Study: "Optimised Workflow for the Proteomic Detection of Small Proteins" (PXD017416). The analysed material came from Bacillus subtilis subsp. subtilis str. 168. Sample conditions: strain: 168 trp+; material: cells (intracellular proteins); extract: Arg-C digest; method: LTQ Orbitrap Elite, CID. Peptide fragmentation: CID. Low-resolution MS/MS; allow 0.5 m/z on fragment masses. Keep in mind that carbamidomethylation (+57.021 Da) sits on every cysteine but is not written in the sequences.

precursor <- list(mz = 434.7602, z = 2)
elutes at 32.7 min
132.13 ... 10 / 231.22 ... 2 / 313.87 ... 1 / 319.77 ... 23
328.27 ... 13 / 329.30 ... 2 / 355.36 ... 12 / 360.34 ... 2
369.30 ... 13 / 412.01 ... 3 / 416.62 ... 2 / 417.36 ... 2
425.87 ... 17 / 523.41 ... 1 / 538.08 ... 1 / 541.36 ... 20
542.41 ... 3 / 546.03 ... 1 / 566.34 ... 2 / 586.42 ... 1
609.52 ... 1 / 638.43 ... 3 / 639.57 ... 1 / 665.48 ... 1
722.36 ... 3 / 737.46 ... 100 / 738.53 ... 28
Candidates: {"KPDSLPVL": "70%"}
Interpreted peaks: y1 = 132.13; y2 = 231.22; b6++ = 319.77; y3 = 328.27; b7-H2O++ = 360.34; b7++ = 369.30; p-H2O++ = 425.87; b5 = 541.36; b5 iso1 = 542.41; b6 = 638.43; b6 iso1 = 639.57; y7-H2O = 722.36; b7 = 737.46; b7 iso1 = 738.53